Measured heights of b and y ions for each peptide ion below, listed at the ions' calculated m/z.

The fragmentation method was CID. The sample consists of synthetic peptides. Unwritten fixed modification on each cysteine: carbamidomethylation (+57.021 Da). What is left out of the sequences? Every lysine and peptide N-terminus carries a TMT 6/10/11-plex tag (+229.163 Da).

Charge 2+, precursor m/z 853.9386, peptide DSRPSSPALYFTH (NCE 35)
	257.1244;5 [y2+]
	345.1971;51 [b1+]
	376.1923;3 [y6++]
	404.1928;10 [y3+]
	424.7187;2 [y7++]
	430.2272;3 [b6++]
	432.2292;3 [b2+]
	468.2347;3 [y8++]
	478.7536;3 [b7++]
	514.2722;8 [b8++]
	560.2771;5 [y10++]
	567.2562;14 [y4+]
	570.8141;20 [b9++]
	588.3303;15 [b3+]
	638.3276;15 [y11++]
	652.3458;59 [b10++]
	680.3402;19 [y5+]
	681.8437;32 [y12++]
	685.3831;7 [b4+]
	725.8801;54 [b11++]
	751.3774;14 [y6+]
	772.4151;22 [b5+]
	776.4039;100 [b12++]
	859.4471;3 [b6+]
	935.4622;5 [y8+]
	956.4999;2 [b7+]
	1022.4942;3 [y9+]
	1027.5370;12 [b8+]
	1119.5470;14 [y10+]
	1140.6211;24 [b9+]
	1275.6481;8 [y11+]
	1303.6843;27 [b10+]
	1362.6801;47 [y12+]
	1450.7528;22 [b11+]
	1551.8004;37 [b12+]

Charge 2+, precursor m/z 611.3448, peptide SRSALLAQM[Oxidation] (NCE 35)
	294.1118;11 [y2+]
	316.1899;2 [b4++]
	317.2022;3 [b1+]
	365.1489;11 [y3+]
	372.7319;7 [b5++]
	429.2740;24 [b6++]
	464.7925;33 [b7++]
	473.3033;12 [b2+]
	478.2330;11 [y4+]
	528.8218;100 [b8++]
	560.3354;3 [b3+]
	591.3171;6 [y5+]
	631.3725;7 [b4+]
	662.3542;2 [y6+]
	744.4565;17 [b5+]
	749.3862;1 [y7+]
	857.5406;41 [b6+]
	905.4873;1 [y8+]
	928.5778;47 [b7+]
	1056.6364;25 [b8+]

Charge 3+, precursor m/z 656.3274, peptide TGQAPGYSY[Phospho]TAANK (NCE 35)
	245.6630;1 [y2++]
	281.1815;2 [y3++]
	331.2179;12 [b1+]
	367.2239;8 [y5++]
	376.2757;35 [y1+]
	388.2393;3 [b2+]
	488.7387;5 [y6++]
	490.3187;71 [y2+]
	516.2979;15 [b3+]
	532.2548;19 [y7++]
	561.3558;100 [y3+]
	587.3350;77 [b4+]
	613.7864;50 [y8++]
	632.3929;58 [y4+]
	642.2972;52 [y9++]
	684.3878;5 [b5+]
	690.8235;22 [y10++]
	726.3421;6 [y11++]
	733.4406;18 [y5+]
	741.4092;12 [b6+]
	790.3714;7 [y12++]
	818.8821;9 [y13++]
	904.4726;61 [b7+]
	976.4702;2 [y6+]
	991.5046;5 [b8+]
	1063.5022;4 [y7+]
	1234.5343;4 [b9+]
	1335.5819;1 [b10+]
	1406.6190;2 [b11+]

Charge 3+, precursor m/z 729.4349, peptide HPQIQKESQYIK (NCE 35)
	367.2291;12 [b1+]
	376.2757;5 [y1+]
	489.3598;3 [y2+]
	592.3405;1 [b3+]
	595.8741;3 [b6++]
	652.4232;4 [y3+]
	660.3954;4 [b7++]
	677.4108;4 [y7++]
	703.9114;1 [b8++]
	705.4245;1 [b4+]
	741.4401;3 [y8++]
	767.9407;4 [b9++]
	780.4817;2 [y4+]
	797.9821;4 [y9++]
	833.4831;2 [b5+]
	849.4724;4 [b10++]
	862.0114;1 [y10++]
	867.5137;5 [y5+]
	906.0144;4 [b11++]
	910.5377;100 [y11++]
	996.5563;2 [y6+]

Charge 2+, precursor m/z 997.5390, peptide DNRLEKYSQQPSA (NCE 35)
	345.1971;3 [b1+]
	607.8665;3 [b6++]
	615.3412;2 [b3+]
	633.8300;3 [y9++]
	689.3982;16 [b7++]
	728.4252;1 [b4+]
	732.9142;3 [b8++]
	768.4226;1 [y11++]
	780.3522;2 [y7+]
	796.9435;21 [b9++]
	825.4441;100 [y12++]
	857.4678;10 [b5+]
	860.9728;76 [b10++]
	909.4991;6 [b11++]
	953.0151;10 [b12++]
	1137.6101;11 [y8+]
	1214.7257;3 [b6+]
	1266.6527;1 [y9+]
	1377.7891;4 [b7+]
	1379.7368;2 [y10+]
	1464.8210;1 [b8+]
	1592.8796;4 [b9+]
	1649.8809;4 [y12+]
	1720.9382;4 [b10+]

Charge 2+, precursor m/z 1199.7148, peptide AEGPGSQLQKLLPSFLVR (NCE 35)
	387.2714;2 [y3+]
	430.2499;14 [b2+]
	487.2714;8 [b3+]
	534.3398;4 [y4+]
	584.3242;1 [b4+]
	621.3719;4 [y5+]
	641.3456;4 [b5+]
	651.4290;1 [y9++]
	718.4246;85 [y6+]
	728.3776;11 [b6+]
	772.0003;3 [y11++]
	784.4641;13 [b11++]
	831.5087;34 [y7+]
	836.0296;3 [y12++]
	841.0061;29 [b12++]
	856.4362;13 [b7+]
	879.5456;4 [y13++]
	889.5325;4 [b13++]
	908.0563;2 [y14++]
	933.0485;6 [b14++]
	944.5928;23 [y8+]
	956.5827;23 [y15++]
	969.5203;11 [b8+]
	985.0934;100 [y16++]
	1006.5827;5 [b15++]
	1049.6147;17 [y17++]
	1063.1248;12 [b16++]
	1097.5789;16 [b9+]
	1112.6589;28 [b17++]

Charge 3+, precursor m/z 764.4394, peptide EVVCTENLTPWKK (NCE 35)
	359.2128;13 [b1+]
	367.2704;4 [y2++]
	376.2757;13 [y1+]
	458.2812;18 [b2+]
	460.3101;2 [y3++]
	508.8365;92 [y4++]
	557.3496;28 [b3+]
	559.3604;23 [y5++]
	615.9023;7 [y6++]
	672.9238;18 [y7++]
	717.3802;19 [b4+]
	733.5336;10 [y2+]
	737.4451;6 [y8++]
	787.9689;5 [y9++]
	818.4280;10 [b5+]
	867.9843;15 [y10++]
	917.5185;9 [y11++]
	919.6129;7 [y3+]
	947.4705;18 [b6+]
	958.5212;12 [b12++]
	967.0527;17 [y12++]
	1016.6657;100 [y4+]
	1061.5134;29 [b7+]
	1117.7134;13 [y5+]
	1174.5975;15 [b8+]
	1230.7975;2 [y6+]
	1275.6453;21 [b9+]
	1344.8403;2 [y7+]

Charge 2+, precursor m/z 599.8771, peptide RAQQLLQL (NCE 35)
	260.1605;3 [y2+]
	357.2164;3 [b4++]
	373.2445;1 [y3+]
	386.2713;2 [b1+]
	413.7585;14 [b5++]
	457.3084;2 [b2+]
	470.3005;29 [b6++]
	486.3286;1 [y4+]
	534.3298;100 [b7++]
	585.3670;4 [b3+]
	713.4256;3 [b4+]
	826.5096;7 [b5+]
	939.5937;17 [b6+]

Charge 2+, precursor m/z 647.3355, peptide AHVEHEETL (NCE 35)
	402.2217;10 [b5++]
	438.2662;6 [b2+]
	466.7430;34 [b6++]
	491.2348;2 [y4+]
	497.2354;2 [y8++]
	531.2643;100 [b7++]
	537.3347;14 [b3+]
	581.7881;55 [b8++]
	628.2937;12 [y5+]
	666.3773;19 [b4+]
	757.3363;2 [y6+]
	803.4362;12 [b5+]
	856.4047;1 [y7+]
	932.4788;5 [b6+]
	1061.5214;1 [b7+]

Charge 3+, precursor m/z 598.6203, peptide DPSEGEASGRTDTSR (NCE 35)
	175.1190;2 [y1+]
	262.1510;3 [y2+]
	345.1971;31 [b1+]
	363.1987;35 [y3+]
	396.7016;2 [y7++]
	475.7361;42 [y9++]
	478.2256;2 [y4+]
	529.2819;4 [b3+]
	540.2574;1 [y10++]
	568.7682;18 [y11++]
	579.2733;5 [y5+]
	608.2938;2 [b10++]
	633.2895;1 [y12++]
	658.3245;15 [b4+]
	676.8055;2 [y13++]
	715.3460;8 [b5+]
	716.3311;100 [b12++]
	725.3318;76 [y14++]
	766.8549;7 [b13++]
	792.3959;1 [y7+]
	810.3710;10 [b14++]
	844.3886;17 [b6+]
	915.4257;2 [b7+]

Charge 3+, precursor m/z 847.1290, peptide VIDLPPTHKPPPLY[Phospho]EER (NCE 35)
	304.1616;4 [y2+]
	329.2386;7 [b1+]
	433.2041;2 [y3+]
	442.3227;3 [b2+]
	443.6890;3 [y6++]
	492.2153;1 [y7++]
	540.7417;1 [y8++]
	557.3496;48 [b3+]
	670.4337;22 [b4+]
	676.2338;2 [y4+]
	719.3707;15 [y9++]
	730.4555;100 [b9++]
	767.4865;6 [b5+]
	778.9819;3 [b10++]
	787.9001;5 [y10++]
	789.3179;7 [y5+]
	827.5082;5 [b11++]
	838.4240;13 [y11++]
	864.5392;2 [b6+]
	876.0346;2 [b12++]
	886.3706;17 [y6+]
	932.5767;1 [b13++]
	935.4767;18 [y13++]
	965.5869;3 [b7+]
	983.4234;13 [y7+]
	992.0187;35 [y14++]
	1049.5322;4 [y15++]
	1080.4762;69 [y8+]
	1102.6458;6 [b8+]
	1106.0742;9 [y16++]
	1118.6128;8 [b15++]
	1183.1340;6 [b16++]
	1459.9037;2 [b9+]